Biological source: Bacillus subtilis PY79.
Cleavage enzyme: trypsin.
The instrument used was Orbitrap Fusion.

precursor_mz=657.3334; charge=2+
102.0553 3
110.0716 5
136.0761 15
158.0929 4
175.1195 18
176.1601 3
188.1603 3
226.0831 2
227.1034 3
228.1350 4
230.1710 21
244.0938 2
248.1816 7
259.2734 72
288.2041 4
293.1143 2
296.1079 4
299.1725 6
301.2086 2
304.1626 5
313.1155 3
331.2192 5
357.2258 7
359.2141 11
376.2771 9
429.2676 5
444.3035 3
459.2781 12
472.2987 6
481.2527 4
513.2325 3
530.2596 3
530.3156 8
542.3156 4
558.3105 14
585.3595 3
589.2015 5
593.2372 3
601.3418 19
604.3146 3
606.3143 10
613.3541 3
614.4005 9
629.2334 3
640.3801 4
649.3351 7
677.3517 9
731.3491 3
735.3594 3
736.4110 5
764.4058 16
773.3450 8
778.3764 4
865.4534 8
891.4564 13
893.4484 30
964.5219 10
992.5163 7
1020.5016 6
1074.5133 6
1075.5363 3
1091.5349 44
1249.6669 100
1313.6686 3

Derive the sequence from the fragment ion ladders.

The precursor's neutral mass is 1312.652 Da, given m/z 657.3334 and charge 2+.

b series, read from the N-terminus, beginning at a proton (1.007):
b1 359.2141: +358.2068 = E with the terminal +229.16
b2 472.2987: +113.0846 = L/I
b3 601.3418: +129.0431 = E
b4 764.4058: +163.0640 = Y
b5 893.4484: +129.0426 = E
b6 992.5163: +99.0679 = V
What remains between the final b ion and the whole peptide (MH+, less water)? 303.13 = a gap that fits M(+15.99) + R (order open)

From these steps alone: (tmt)-ELEYEV<303.13>. L stands for leucine or isoleucine, which have the same mass.

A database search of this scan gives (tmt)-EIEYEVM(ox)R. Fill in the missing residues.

303.13: M(ox)R, 303.137 by calculation
Calculated mass 1312.654 Da; observed 1312.652 Da.

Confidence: 0.99
Annotation:
102.0553 imm E
136.0761 imm Y
158.0929 y1-NH3
175.1195 y1
230.1710 whole tag
331.2192 a1
357.2258 y3-CH4SO
359.2141 b1
444.3035 a2
472.2987 b2
601.3418 b3
649.3351 y5-CH4SO
736.4110 a4
764.4058 b4
778.3764 y6-CH4SO
865.4534 a5
891.4564 y7-CH4SO
893.4484 b5
964.5219 a6
992.5163 b6
1313.6686 precursor